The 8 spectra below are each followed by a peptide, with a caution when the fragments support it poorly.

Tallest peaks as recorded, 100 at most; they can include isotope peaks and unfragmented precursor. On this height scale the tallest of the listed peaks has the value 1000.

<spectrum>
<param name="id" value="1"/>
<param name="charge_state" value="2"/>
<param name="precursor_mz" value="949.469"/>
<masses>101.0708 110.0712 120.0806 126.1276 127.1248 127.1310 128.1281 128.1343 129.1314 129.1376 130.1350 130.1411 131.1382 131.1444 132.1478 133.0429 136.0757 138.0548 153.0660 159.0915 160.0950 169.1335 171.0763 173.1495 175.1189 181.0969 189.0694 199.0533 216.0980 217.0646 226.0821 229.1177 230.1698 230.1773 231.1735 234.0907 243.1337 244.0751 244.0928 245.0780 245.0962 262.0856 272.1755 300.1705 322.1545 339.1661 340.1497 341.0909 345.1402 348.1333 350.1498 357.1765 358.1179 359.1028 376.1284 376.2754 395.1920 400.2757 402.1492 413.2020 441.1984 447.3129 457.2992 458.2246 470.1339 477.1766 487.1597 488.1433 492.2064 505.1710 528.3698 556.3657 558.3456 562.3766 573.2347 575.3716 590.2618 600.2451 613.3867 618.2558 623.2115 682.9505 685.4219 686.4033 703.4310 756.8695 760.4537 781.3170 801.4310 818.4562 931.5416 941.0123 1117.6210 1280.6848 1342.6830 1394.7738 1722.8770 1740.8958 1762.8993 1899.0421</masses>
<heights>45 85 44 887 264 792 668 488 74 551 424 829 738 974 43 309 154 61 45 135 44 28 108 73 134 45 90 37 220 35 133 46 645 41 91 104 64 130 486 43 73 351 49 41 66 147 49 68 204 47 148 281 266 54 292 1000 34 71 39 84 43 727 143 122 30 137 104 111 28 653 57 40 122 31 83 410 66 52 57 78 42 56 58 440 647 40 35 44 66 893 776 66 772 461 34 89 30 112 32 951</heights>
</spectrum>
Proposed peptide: C(cam)TNELYWLDQQAK(tmt), probability 99%
From protein: Periplakin (PPL, O60437)
Precursor neutral mass: 1896.923 Da
Assigned peaks: 376.2754 -> y1; 447.3129 -> y2; 575.3716 -> y3; 703.4310 -> y4; 818.4562 -> y5; 931.5416 -> y6; 1117.6210 -> y7; 1280.6848 -> y8; 262.0856 -> b2; 376.1284 -> b3; 505.1710 -> b4; 618.2558 -> b5; 781.3170 -> b6; 558.3456 -> y3-17; 685.4219 -> y4-18; 686.4033 -> y4-17; 801.4310 -> y5-17; 244.0751 -> b2-18; 358.1179 -> b3-18; 359.1028 -> b3-17; 487.1597 -> b4-18; 488.1433 -> b4-17; 600.2451 -> b5-18; 133.0429 -> a1; 234.0907 -> a2; 348.1333 -> a3; 477.1766 -> a4; 590.2618 -> a5; 216.0980 -> int(TN); 226.0821 -> int(NE-18); 229.1177 -> int(LD); 243.1337 -> int(EL); 244.0928 -> int(NE); 272.1755 -> int(WL-28); 300.1705 -> int(WL); 322.1545 -> int(YW-28); 339.1661 -> int(NEL-18); 345.1402 -> int(TNE); 350.1498 -> int(YW); 357.1765 -> int(NEL); 458.2246 -> int(TNEL); 101.0708 -> immonium Q; 136.0757 -> immonium Y; 159.0915 -> immonium W; 230.1698 -> whole tag; 126.1276 -> reporter ion; 127.1248 -> reporter ion; 127.1310 -> reporter ion; 128.1281 -> reporter ion; 128.1343 -> reporter ion; 129.1314 -> reporter ion; 129.1376 -> reporter ion; 130.1350 -> reporter ion; 130.1411 -> reporter ion; 131.1382 -> reporter ion; 131.1444 -> reporter ion; 132.1478 -> reporter ion M+1; 231.1735 -> whole tag M+1; 245.0780 -> b2-18 M+1; 245.0962 -> int(NE) M+1

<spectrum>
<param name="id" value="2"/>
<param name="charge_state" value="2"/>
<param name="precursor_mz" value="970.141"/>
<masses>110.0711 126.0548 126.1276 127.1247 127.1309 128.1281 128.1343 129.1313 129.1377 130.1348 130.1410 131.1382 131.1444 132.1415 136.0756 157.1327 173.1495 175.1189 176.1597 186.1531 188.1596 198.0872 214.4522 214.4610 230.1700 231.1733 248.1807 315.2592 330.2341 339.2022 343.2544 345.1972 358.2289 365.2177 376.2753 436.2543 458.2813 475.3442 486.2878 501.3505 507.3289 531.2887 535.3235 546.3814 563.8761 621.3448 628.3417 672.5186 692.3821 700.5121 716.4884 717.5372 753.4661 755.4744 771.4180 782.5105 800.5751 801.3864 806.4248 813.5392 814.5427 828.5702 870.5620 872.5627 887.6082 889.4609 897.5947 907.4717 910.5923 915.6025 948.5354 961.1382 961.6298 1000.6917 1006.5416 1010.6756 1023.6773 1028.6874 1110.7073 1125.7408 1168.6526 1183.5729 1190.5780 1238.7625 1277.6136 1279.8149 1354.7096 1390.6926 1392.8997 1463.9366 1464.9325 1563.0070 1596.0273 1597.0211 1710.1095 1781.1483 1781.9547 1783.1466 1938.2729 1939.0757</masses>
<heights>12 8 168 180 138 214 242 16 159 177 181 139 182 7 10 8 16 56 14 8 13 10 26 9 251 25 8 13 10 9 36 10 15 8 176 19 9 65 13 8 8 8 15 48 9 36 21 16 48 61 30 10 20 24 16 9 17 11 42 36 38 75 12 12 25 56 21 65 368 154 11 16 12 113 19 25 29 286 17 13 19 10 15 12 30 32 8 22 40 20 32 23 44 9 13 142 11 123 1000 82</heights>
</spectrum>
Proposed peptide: (tmt)-LK(tmt)QSLPPGLAVK(tmt) selected as M+1, probability 99%
From protein: Large ribosomal subunit protein eL38 (RPL38, P63173)
Precursor neutral mass: 1938.267 Da (M+1 peak)
Assigned peaks: 376.2753 -> y1; 475.3442 -> y2; 546.3814 -> y3; 716.4884 -> y5; 813.5392 -> y6; 910.5923 -> y7; 1023.6773 -> y8; 1110.7073 -> y9; 1238.7625 -> y10; 1596.0273 -> y11; 343.2544 -> b1; 700.5121 -> b2; 828.5702 -> b3; 915.6025 -> b4; 1028.6874 -> b5; 1125.7408 -> b6; 1279.8149 -> b8; 1392.8997 -> b9; 1463.9366 -> b10; 1563.0070 -> b11; 897.5947 -> b4-18; 1010.6756 -> b5-18; 315.2592 -> a1; 672.5186 -> a2; 800.5751 -> a3; 887.6082 -> a4; 1000.6917 -> a5; 1938.2729 -> p; 339.2022 -> int(PGLA); 365.2177 -> int(LPPG); 436.2543 -> int(PPGLA); 535.3235 -> int(PPGLAV); 230.1700 -> whole tag; 126.1276 -> reporter ion; 127.1247 -> reporter ion; 127.1309 -> reporter ion; 128.1281 -> reporter ion; 128.1343 -> reporter ion; 129.1313 -> reporter ion; 129.1377 -> reporter ion; 130.1348 -> reporter ion; 130.1410 -> reporter ion; 131.1382 -> reporter ion; 131.1444 -> reporter ion; 132.1415 -> reporter ion M+1; 231.1733 -> whole tag M+1; 814.5427 -> y6 M+1; 1464.9325 -> b10 M+1; 1597.0211 -> y11 M+1

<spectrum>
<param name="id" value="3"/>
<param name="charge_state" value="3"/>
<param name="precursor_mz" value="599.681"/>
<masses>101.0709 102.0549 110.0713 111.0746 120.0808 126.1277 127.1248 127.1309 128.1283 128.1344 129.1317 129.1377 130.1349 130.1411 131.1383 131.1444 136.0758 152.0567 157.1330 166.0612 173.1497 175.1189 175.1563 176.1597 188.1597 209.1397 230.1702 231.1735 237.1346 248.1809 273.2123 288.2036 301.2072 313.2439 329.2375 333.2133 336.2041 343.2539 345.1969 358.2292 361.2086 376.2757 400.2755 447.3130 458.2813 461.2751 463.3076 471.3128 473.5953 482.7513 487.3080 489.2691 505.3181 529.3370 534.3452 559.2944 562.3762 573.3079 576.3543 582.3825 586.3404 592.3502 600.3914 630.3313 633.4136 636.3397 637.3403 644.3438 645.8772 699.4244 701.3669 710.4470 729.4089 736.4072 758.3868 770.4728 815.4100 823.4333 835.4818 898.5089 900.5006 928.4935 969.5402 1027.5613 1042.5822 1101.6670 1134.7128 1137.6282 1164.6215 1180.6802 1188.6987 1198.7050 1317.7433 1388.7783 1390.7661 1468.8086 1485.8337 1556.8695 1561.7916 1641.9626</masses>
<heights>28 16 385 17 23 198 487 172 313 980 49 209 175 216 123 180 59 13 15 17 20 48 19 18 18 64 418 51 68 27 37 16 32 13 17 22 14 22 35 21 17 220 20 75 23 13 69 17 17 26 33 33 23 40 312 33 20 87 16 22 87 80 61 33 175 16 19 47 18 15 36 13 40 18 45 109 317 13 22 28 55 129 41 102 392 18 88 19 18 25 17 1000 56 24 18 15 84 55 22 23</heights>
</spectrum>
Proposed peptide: (tmt)-DIDANGIVHVSAK(tmt), probability 99%
From protein: Stress-70 protein, mitochondrial (HSPA9, P38646)
Precursor neutral mass: 1796.021 Da
Termini: one end was not made by the enzyme
Assigned peaks: 376.2757 -> y1; 447.3130 -> y2; 534.3452 -> y3; 633.4136 -> y4; 770.4728 -> y5; 345.1969 -> b1; 458.2813 -> b2; 573.3079 -> b3; 644.3438 -> b4; 758.3868 -> b5; 815.4100 -> b6; 928.4935 -> b7; 1027.5613 -> b8; 1164.6215 -> b9; 900.5006 -> a7; 336.2041 -> int(VHV); 110.0713 -> immonium H; 230.1702 -> whole tag; 126.1277 -> reporter ion; 127.1248 -> reporter ion; 127.1309 -> reporter ion; 128.1283 -> reporter ion; 128.1344 -> reporter ion; 129.1317 -> reporter ion; 129.1377 -> reporter ion; 130.1349 -> reporter ion; 130.1411 -> reporter ion; 131.1383 -> reporter ion; 131.1444 -> reporter ion; 111.0746 -> immonium H M+1; 231.1735 -> whole tag M+1

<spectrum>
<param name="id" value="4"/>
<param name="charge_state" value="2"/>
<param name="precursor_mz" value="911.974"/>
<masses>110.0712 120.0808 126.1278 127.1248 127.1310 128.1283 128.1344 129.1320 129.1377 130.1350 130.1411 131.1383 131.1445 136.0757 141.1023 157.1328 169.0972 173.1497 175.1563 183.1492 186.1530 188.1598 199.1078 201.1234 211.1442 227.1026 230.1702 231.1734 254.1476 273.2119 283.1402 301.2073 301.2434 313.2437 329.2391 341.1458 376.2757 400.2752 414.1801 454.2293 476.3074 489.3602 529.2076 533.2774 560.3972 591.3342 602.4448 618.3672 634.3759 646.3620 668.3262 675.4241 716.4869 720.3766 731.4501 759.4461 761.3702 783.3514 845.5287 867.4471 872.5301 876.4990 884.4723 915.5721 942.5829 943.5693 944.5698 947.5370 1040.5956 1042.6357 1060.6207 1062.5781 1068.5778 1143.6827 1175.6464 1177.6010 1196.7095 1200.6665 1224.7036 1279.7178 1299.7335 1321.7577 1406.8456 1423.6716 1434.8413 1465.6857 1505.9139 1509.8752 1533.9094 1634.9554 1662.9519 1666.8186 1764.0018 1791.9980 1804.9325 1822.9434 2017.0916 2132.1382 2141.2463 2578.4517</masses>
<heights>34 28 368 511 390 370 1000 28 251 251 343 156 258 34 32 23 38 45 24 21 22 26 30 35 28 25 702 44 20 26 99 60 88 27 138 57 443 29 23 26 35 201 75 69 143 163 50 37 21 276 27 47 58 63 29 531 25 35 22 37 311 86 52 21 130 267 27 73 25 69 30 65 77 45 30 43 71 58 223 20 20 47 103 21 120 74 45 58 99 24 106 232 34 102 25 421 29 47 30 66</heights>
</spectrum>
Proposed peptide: no reliable match
Precursor neutral mass: 1821.933 Da

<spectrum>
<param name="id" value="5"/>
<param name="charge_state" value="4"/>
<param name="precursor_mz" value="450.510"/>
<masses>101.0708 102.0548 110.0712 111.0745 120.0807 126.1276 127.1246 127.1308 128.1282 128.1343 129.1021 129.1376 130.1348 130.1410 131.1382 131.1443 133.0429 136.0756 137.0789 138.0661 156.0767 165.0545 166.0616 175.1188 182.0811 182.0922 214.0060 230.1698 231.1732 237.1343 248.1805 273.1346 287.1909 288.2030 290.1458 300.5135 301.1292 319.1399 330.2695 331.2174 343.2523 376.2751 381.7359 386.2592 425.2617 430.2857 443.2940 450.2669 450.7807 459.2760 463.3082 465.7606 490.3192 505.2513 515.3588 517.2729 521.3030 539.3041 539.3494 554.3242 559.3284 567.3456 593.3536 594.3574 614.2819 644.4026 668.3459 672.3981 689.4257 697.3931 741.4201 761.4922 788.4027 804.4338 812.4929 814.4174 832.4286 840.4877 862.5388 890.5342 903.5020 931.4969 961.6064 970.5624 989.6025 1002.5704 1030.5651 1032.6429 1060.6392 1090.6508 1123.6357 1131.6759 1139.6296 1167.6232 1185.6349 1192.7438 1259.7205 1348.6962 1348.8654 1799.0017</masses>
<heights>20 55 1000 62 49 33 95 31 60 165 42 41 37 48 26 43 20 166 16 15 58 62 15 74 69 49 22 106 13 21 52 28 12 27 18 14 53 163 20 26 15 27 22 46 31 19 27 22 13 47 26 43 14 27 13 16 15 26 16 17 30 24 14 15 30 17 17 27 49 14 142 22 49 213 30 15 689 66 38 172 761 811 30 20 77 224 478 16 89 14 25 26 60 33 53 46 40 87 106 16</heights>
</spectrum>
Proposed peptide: (tmt)-SK(tmt)SEVAAENHLR, probability 98%
From protein: Protein disulfide-isomerase A5 (PDIA5, Q14554)
Precursor neutral mass: 1798.011 Da
Termini: one end was not made by the enzyme
Assigned peaks: 175.1188 -> y1; 288.2030 -> y2; 425.2617 -> y3; 539.3041 -> y4; 668.3459 -> y5; 761.4922 -> b3; 890.5342 -> b4; 989.6025 -> b5; 1060.6392 -> b6; 1131.6759 -> b7; 862.5388 -> a4; 961.6064 -> a5; 1032.6429 -> a6; 102.0548 -> immonium E; 110.0712 -> immonium H; 230.1698 -> whole tag; 126.1276 -> reporter ion; 127.1246 -> reporter ion; 127.1308 -> reporter ion; 128.1282 -> reporter ion; 128.1343 -> reporter ion; 129.1376 -> reporter ion; 130.1348 -> reporter ion; 130.1410 -> reporter ion; 131.1382 -> reporter ion; 131.1443 -> reporter ion; 111.0745 -> immonium H M+1; 231.1732 -> whole tag M+1

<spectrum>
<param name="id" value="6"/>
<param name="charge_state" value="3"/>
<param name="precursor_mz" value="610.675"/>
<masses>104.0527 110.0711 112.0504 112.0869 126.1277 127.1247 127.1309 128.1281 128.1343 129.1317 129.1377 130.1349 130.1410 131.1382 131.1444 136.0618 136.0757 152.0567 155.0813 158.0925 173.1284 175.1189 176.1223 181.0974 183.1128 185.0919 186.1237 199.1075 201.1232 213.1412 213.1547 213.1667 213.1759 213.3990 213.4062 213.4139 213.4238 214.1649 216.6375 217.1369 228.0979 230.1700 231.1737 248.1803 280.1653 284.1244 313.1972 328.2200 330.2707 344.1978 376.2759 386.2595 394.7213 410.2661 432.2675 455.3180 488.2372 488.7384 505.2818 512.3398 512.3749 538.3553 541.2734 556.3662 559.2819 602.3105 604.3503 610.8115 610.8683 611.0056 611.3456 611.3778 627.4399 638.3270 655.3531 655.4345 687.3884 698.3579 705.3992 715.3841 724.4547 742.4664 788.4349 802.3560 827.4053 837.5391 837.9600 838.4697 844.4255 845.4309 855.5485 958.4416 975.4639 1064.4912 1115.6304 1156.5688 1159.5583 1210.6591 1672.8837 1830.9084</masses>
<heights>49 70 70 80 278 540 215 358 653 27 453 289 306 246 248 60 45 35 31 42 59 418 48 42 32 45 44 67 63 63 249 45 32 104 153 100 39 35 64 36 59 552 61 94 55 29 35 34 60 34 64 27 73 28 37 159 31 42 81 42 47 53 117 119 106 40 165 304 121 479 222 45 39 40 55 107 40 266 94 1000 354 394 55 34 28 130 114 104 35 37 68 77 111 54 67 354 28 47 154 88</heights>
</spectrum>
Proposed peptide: K(tmt)PTVSIMEPGETRR, probability 85% or (tmt)-KPTVSIMEPGETRR, probability 10%
From protein: Tripartite motif-containing protein 29 (TRIM29, Q14134)
Precursor neutral mass: 1829.003 Da
Assigned peaks (top candidate): 175.1189 -> y1; 432.2675 -> y3; 216.6375 -> y3^2+; 715.3841 -> y6; 844.4255 -> y7; 975.4639 -> y8; 488.2372 -> y8^2+; 455.3180 -> b2; 556.3662 -> b3; 655.4345 -> b4; 328.2200 -> b4^2+; 742.4664 -> b5; 855.5485 -> b6; 1115.6304 -> b8; 158.0925 -> y1-17; 698.3579 -> y6-17; 827.4053 -> y7-17; 958.4416 -> y8-17; 538.3553 -> b3-18; 724.4547 -> b5-18; 837.5391 -> b6-18; 330.2707 -> a1; 627.4399 -> a4; 155.0813 -> int(PG); 173.1284 -> int(TV-28); 181.0974 -> int(PT-18); 183.1128 -> int(TV-18); 199.1075 -> int(PT); 201.1232 -> int(TV); 284.1244 -> int(EPG); 541.2734 -> int(PGETR); 104.0527 -> immonium M; 112.0869 -> immonium R-17; 230.1700 -> whole tag; 126.1277 -> reporter ion; 127.1247 -> reporter ion; 127.1309 -> reporter ion; 128.1281 -> reporter ion; 128.1343 -> reporter ion; 129.1317 -> reporter ion; 129.1377 -> reporter ion; 130.1349 -> reporter ion; 130.1410 -> reporter ion; 131.1382 -> reporter ion; 131.1444 -> reporter ion; 176.1223 -> y1 M+1; 217.1369 -> y3^2+ M+1; 231.1737 -> whole tag M+1; 845.4309 -> y7 M+1

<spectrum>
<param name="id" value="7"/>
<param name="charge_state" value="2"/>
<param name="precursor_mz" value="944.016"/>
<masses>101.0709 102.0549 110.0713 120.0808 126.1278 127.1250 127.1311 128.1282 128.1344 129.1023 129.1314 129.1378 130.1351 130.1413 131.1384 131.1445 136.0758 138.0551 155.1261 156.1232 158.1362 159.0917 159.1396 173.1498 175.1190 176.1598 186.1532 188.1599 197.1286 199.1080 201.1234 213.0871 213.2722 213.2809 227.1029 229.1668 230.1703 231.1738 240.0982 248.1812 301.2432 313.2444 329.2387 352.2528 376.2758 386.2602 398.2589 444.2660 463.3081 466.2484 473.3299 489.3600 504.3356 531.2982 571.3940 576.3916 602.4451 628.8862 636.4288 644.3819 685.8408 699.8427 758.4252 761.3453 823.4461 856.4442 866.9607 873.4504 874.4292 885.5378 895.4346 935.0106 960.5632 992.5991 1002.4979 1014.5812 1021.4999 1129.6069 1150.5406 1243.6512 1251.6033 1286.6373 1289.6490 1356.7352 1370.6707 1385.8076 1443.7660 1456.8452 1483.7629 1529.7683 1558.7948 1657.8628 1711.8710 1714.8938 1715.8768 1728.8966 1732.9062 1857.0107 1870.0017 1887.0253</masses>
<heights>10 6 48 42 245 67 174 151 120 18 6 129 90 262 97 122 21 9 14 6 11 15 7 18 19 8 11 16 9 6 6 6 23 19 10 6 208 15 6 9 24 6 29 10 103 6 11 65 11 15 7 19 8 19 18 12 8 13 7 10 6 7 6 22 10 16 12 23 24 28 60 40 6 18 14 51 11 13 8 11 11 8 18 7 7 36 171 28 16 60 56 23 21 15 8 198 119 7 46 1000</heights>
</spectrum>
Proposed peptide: unknown
Precursor neutral mass: 1886.017 Da

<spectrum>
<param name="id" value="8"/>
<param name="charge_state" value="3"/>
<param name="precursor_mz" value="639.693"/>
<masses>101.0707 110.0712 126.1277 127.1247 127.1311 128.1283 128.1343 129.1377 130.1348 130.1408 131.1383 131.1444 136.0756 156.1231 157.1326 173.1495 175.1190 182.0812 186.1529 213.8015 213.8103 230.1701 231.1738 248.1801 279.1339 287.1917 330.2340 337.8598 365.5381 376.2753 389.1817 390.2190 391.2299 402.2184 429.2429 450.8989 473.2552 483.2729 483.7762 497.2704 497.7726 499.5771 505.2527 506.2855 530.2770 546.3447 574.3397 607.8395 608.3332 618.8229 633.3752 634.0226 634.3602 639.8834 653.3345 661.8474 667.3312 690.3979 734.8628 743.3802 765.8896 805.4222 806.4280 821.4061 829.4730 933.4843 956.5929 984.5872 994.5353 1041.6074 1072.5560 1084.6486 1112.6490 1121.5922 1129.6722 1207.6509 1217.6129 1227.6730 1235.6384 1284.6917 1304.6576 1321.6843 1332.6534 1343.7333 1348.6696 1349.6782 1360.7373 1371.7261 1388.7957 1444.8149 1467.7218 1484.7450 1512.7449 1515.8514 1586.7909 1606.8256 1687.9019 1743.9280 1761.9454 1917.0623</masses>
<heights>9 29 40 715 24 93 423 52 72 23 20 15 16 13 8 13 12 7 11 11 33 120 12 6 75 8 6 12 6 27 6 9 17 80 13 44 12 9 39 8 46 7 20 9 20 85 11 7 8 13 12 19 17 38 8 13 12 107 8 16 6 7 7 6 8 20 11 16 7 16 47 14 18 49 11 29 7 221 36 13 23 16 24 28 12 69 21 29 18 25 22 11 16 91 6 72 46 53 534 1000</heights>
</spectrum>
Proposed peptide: (tmt)-GDAGPK(tmt)GADGSP(ox)GK(tmt), probability 75%
Precursor neutral mass: 1916.057 Da
Assigned peaks: 376.2753 -> y1; 546.3447 -> y3; 633.3752 -> y4; 690.3979 -> y5; 805.4222 -> y6; 933.4843 -> y8; 1444.8149 -> y11; 1515.8514 -> y12; 287.1917 -> b1; 402.2184 -> b2; 473.2552 -> b3; 530.2770 -> b4; 984.5872 -> b6; 1041.6074 -> b7; 1112.6490 -> b8; 1227.6730 -> b9; 1284.6917 -> b10; 1371.7261 -> b11; 956.5929 -> a6; 1084.6486 -> a8; 1343.7333 -> a11; 634.0226 -> p-17^3+; 1917.0623 -> p; 230.1701 -> whole tag; 126.1277 -> reporter ion; 127.1247 -> reporter ion; 127.1311 -> reporter ion; 128.1283 -> reporter ion; 128.1343 -> reporter ion; 129.1377 -> reporter ion; 130.1348 -> reporter ion; 130.1408 -> reporter ion; 131.1383 -> reporter ion; 131.1444 -> reporter ion; 231.1738 -> whole tag M+1; 634.3602 -> p-17^3+ M+1; 806.4280 -> y6 M+1

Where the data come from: Sample species: Homo sapiens. Digested with trypsin. The data come from Q Exactive HF-X. Multiply charged fragments may be listed at their singly charged m/z, since the data were charge-deconvoluted.